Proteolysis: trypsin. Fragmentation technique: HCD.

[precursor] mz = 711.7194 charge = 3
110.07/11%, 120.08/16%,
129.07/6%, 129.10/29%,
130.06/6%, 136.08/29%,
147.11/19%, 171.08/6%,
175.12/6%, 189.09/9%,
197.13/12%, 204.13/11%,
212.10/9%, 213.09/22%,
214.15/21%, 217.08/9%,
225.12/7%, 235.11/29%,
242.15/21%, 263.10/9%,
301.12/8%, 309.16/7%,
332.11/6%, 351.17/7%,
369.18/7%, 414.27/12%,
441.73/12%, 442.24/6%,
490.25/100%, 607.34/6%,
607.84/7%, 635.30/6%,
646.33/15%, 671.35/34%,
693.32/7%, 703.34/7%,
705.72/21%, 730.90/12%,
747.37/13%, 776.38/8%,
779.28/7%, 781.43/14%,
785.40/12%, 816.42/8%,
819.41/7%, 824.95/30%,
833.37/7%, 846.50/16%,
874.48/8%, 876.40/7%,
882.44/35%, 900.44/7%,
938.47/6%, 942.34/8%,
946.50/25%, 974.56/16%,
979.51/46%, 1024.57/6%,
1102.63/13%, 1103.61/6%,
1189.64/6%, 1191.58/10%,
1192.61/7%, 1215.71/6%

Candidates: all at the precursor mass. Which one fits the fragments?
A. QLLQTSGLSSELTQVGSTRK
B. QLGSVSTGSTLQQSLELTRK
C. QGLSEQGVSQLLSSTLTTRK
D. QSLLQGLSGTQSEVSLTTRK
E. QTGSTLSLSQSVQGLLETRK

The answer is B. How many b and y ions match? 3 for A, 11 for B, 2 for C, 1 for D and 1 for E.

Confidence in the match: 0.99
Fragment assignments: [(129.10, "y1-18"), (147.11, "y1"), (214.15, "a2"), (225.12, "b2-17"), (242.15, "b2"), (369.18, "b4-17"), (705.72, "precursor-18^3"), (730.90, "y13^2"), (781.43, "y14^2"), (816.42, "y15-17^2"), (824.95, "y15^2"), (846.50, "y7"), (874.48, "y16^2"), (900.44, "b10-18"), (946.50, "y18^2"), (974.56, "y8"), (1102.63, "y9"), (1215.71, "y10")]